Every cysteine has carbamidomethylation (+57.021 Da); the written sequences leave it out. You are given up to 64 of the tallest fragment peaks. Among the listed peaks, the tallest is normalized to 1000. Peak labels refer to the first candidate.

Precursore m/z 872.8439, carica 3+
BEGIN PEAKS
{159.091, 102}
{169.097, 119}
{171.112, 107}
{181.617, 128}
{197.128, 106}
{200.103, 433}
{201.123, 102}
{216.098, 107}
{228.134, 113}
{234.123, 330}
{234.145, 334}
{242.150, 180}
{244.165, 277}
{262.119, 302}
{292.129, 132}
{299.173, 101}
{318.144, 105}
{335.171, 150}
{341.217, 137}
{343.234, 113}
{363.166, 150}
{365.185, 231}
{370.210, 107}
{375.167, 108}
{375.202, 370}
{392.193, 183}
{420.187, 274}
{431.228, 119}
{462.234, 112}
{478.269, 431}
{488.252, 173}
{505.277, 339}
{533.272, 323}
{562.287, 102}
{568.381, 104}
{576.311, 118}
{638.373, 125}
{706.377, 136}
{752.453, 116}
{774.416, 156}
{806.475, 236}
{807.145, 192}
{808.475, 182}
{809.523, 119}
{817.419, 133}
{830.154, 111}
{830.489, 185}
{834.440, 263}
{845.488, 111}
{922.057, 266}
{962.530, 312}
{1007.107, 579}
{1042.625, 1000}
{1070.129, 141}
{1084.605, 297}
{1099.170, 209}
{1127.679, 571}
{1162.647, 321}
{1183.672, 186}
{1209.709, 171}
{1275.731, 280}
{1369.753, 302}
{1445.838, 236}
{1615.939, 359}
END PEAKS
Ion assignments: internal-GI = 171.112; b3 = 200.103; internal-LS = 201.123; internal-GLG = 228.134; y2 = 234.145; internal-QL = 242.150; internal-AYG = 292.129; internal-GIAG = 299.173; a4 = 335.171; internal-AGIV = 341.217; b4 = 363.166; y3 = 365.185; a5 = 392.193; b5 = 420.187; y4 = 478.269; a6 = 505.277; b6 = 533.272; y11^2 = 638.373; y6 = 706.377; b9 = 774.416; y23^3 = 806.475; y15^2 = 808.475; y7-NH3 = 817.419; y24^3 = 830.154; y24^3 isotope = 830.489; y7 = 834.440; y17^2 = 922.057; y8 = 962.530; y19^2 = 1007.107; y20^2 = 1042.625; b22^2 = 1070.129; y21^2 = 1099.170; y22^2 = 1127.679; y10 = 1162.647; b24-NH3^2 = 1183.672; y11 = 1275.731; y13 = 1445.838; y15 = 1615.939
Assignment: GAAYGIAGIVKGLGILSLKQLDIMSK, probability 99%
Mass error: +0.6 ppm | Intensity explained: 69% | Bonds covered: 17 of 25 | Protein match: Lethal (3) 80Fj, isoform A (l(3)80Fj, Q7PLL6) | Residues: 1354-1379 | Measured neutral mass: 2615.510 Da | Stretches of unproven order: G1-A2, G8-I9, V10-K11, G12-L13, G14-I15, S17-L18, L21-D22, S25-K26

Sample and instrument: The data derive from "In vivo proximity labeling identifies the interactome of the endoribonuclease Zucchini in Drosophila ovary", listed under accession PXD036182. Species sampled: Drosophila melanogaster. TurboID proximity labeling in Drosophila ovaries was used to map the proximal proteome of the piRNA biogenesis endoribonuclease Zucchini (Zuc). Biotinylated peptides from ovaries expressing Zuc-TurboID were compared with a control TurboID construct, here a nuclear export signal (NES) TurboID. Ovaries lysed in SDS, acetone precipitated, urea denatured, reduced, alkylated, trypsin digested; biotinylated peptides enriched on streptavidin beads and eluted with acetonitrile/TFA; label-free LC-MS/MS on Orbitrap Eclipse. Sample conditions: material: ovary; genotype: transgenic Zucchini-TurboID; treatment: bait: Zucchini-TurboID; extract: streptavidin-enriched biotinylated peptides. Protein cleavage by trypsin. Instrument and fragmentation method: Orbitrap Eclipse, HCD.